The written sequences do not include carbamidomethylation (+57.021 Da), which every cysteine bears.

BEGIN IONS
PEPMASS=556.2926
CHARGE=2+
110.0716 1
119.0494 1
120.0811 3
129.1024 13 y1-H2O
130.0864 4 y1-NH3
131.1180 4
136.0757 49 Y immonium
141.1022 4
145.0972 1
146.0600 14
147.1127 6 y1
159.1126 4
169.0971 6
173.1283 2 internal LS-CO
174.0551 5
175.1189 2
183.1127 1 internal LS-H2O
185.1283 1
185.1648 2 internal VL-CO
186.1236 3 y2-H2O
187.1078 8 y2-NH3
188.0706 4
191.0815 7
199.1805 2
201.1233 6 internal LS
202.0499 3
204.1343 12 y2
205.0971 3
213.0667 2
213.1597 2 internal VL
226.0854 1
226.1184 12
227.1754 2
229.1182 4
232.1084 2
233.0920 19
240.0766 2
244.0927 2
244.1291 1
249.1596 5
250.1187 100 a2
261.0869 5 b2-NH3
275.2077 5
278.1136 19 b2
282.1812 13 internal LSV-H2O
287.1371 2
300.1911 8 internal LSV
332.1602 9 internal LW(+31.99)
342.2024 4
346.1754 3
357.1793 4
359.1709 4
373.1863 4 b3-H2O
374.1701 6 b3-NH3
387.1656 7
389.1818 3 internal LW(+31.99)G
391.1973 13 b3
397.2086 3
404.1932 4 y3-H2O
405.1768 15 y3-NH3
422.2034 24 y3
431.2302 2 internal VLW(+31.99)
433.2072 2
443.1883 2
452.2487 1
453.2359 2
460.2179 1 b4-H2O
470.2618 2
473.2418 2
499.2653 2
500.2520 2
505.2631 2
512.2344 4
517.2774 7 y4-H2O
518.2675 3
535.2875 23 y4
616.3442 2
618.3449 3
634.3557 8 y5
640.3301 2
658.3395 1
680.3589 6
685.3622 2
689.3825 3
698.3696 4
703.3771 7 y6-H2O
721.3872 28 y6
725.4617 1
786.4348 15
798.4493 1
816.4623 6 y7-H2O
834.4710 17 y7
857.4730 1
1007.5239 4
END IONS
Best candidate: NYLSVLW(+31.99)GK
Posterior probability: 90%
PTMs: dioxidation on W7
Formula: C52H78N12O15
Monoisotopic mass: 1110.5710 Da
Error: -0.3 ppm
Backbone bonds with an ion: 7 of 8
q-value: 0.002
Residues whose order the peaks leave open: N1-Y2

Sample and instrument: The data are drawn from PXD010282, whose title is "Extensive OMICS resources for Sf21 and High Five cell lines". Species in the dataset: Spodoptera frugiperda and Trichoplusia ni. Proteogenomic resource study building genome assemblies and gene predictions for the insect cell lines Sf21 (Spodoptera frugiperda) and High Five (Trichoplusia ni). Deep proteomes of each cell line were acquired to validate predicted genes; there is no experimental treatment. Sample conditions: strain: Sf21; material: cells; extract: tryptic peptides, high pH reversed-phase prefractionated; method: MaxQuant Andromeda peak list, HCD FTMS. Digestion was done with trypsin. Charge deconvolution was applied to those fragments whose charge was readable.